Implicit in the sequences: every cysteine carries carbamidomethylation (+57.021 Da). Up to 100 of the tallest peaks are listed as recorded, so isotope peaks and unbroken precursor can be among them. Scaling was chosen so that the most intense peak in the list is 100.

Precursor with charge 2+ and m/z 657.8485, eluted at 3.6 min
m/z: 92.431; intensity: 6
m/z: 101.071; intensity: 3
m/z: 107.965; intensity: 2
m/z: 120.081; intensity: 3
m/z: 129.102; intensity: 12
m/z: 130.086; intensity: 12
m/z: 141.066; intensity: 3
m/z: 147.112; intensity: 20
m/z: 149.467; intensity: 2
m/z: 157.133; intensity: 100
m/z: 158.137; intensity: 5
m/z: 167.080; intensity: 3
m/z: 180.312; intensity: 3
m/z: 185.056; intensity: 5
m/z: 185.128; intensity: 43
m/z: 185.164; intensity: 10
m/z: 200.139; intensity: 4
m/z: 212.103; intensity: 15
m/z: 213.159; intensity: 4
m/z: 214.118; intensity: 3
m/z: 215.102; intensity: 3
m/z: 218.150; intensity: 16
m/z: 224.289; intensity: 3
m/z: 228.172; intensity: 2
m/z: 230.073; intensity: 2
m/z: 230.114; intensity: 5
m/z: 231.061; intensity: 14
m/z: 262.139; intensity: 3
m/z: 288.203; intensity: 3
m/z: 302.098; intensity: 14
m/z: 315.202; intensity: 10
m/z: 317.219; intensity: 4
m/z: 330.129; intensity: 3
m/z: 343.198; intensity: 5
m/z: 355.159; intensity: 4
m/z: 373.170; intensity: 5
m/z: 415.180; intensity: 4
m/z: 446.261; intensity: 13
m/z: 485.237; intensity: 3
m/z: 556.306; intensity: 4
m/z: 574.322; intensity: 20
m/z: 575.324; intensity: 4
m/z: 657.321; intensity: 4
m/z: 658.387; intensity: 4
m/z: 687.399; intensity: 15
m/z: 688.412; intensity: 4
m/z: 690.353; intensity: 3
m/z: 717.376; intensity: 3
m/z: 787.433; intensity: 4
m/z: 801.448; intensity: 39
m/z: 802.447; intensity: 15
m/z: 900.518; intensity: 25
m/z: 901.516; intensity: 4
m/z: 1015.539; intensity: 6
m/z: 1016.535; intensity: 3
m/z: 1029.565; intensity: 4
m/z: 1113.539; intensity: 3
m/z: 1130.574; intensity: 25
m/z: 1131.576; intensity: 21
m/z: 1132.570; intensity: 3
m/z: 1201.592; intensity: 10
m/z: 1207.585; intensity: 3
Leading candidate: LAN(deam)DVNLQEVAK 99%
Elemental formula: C56H95N15O21
Mass error: -0.2 ppm
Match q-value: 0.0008
Species: Helicobacter pylori
Stretches of unproven order: none
Fragment annotation:
147.11 y1
218.15 y2
317.22 y3
446.26 y4
574.32 y5
687.40 y6
801.45 y7
900.52 y8
1015.54 y9
1130.57 y10
1201.59 y11
185.13 b2
415.18 b4
129.10 y1-H2O
130.09 y1-NH3
200.14 y2-H2O
556.31 y5-H2O
1113.54 y10-NH3
157.13 a2
214.12 VN internal
215.10 DV internal
231.06 N(deam)D internal
302.10 AN(deam)D internal
330.13 N(deam)DV internal
485.24 NLQE internal
101.07 immonium Q
158.14 a2 iso1
575.32 y5 iso1
802.45 y7 iso1
901.52 y8 iso1
1016.54 y9 iso1
1131.58 y10 iso1
1132.57 y10 iso2

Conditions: Protein digestion was performed with trypsin.